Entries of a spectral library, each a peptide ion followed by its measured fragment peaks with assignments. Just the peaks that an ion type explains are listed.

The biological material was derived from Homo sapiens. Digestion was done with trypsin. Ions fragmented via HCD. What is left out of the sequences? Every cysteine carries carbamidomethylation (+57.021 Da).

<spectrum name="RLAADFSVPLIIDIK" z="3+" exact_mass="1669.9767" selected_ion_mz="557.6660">
<mz_values>120.081 129.102 130.086 147.113 183.149 199.180 211.144 227.175 260.197 324.228 342.202 372.195 375.224 381.202 406.268 412.267 455.282 488.308 510.266 527.293 552.339 601.392 665.424 674.361 714.475 733.399 743.383 761.393 811.528 832.467 860.461 910.599 1070.603</mz_values>
<intensity_values>68 42 12 29 43 16 54 12 59 35 18 14 16 6 37 10 8 22 5 74 57 31 8 29 20 22 99 84 100 57 33 2 2</intensity_values>
<ion>"immonium F" "y1-H2O" "y1-NH3" "y1" "internal PL-CO" "internal LI-CO" "internal PL" "internal LI" "y2" "internal PLI" "internal IID" "b7-H2O^2+" "y3" "b7^2+" "y7^2+" "b4" "internal LIID" "y4" "b5-NH3" "b5" "internal PLIID" "y5" "internal PLIIDI" "b6" "y6" "a7" "b7-H2O" "b7" "y7" "a8" "b8" "y8" "b10"</ion>
</spectrum>
Estimated probability: 99%

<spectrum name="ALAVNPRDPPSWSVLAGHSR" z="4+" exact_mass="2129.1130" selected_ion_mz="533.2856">
<mz_values>143.118 157.133 159.092 171.113 185.128 214.118 256.166 262.151 264.137 274.118 285.155 320.680 369.189 370.215 382.187 399.210 413.729 439.205 456.231 483.231 510.239 527.268 640.352 647.338 649.337 739.420 826.452 831.428 888.449 937.985 1012.530 1099.564 1293.669</mz_values>
<intensity_values>15 100 35 8 41 3 9 4 8 3 5 12 2 4 2 6 4 2 35 5 6 60 63 6 4 21 28 10 13 2 3 5 3</intensity_values>
<ion>"internal AV-CO" "a2" "immonium W" "internal AV" "b2" "internal VN" "b3" "y2" "y5^2+" "internal SW" "internal AVN" "y6^2+" "internal PRD" "y7^2+" "y3-NH3" "y3" "y8^2+" "y4-NH3" "y4" "internal NPRD" "y5-NH3" "y5" "y6" "y12^2+" "y18^3+" "y7" "y8" "y15^2+" "y16^2+" "y17^2+" "y9" "y10" "y12"</ion>
</spectrum>
Estimated probability: 99%